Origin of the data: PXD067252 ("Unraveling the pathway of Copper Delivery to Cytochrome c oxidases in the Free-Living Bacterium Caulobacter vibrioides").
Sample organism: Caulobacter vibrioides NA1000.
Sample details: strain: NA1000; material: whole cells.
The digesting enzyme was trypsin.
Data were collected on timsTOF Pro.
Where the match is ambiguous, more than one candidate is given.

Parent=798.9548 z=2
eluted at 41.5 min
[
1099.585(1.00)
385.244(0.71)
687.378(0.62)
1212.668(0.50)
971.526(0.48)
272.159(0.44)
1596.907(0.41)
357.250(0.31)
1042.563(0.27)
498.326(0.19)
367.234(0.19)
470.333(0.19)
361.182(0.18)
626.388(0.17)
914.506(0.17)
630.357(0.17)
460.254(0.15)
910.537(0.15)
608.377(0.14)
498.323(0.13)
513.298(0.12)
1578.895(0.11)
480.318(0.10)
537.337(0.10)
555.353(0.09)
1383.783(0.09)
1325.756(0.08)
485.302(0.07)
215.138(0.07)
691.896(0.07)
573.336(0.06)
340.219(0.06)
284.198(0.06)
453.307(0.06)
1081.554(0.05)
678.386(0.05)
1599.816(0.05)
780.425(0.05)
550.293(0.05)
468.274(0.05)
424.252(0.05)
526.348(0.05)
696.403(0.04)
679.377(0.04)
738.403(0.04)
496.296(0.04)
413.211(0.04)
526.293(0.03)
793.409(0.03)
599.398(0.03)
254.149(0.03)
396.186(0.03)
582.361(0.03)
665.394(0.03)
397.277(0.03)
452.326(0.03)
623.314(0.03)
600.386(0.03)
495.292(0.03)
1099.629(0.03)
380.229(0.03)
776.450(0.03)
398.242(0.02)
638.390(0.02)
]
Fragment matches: 215.138 = b2, 254.149 = b3-H2O, 272.159 = b3, 284.198 = int(LGL), 357.250 = a4, 361.182 = y3, 367.234 = b4-H2O, 385.244 = b4, 460.254 = y4, 470.333 = a5, 480.318 = b5-H2O, 498.326 = b5, 537.337 = b6-H2O, 550.293 = y12 2+, 555.353 = b6, 573.336 = y5, 608.377 = b7-H2O, 626.388 = b7, 630.357 = y6, 665.394 = b8-H2O, 687.378 = y7, 691.896 = y15 2+, 780.425 = b9-NH3, 910.537 = b10, 914.506 = y9, 971.526 = y10, 1042.563 = y11, 1099.585 = y12, 1212.668 = y13, 1325.756 = y14, 1596.907 = precursor
Interpretation: TLGLIGAGNIGGIVADR
Estimated probability: 99%
Elemental formula: C69H121N21O22
Calculated mass: 1595.8995 Da
Mass error: -2.8 ppm
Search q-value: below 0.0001
Source protein: D-3-phosphoglycerate dehydrogenase (CCNA_03322, A0A0H3CCT7)
Protein positions: 144-160
Organism: Caulobacter vibrioides
Observed mass: 1595.895 Da
Residues whose order the peaks leave open: T1-L2, N9-I10, A15-R17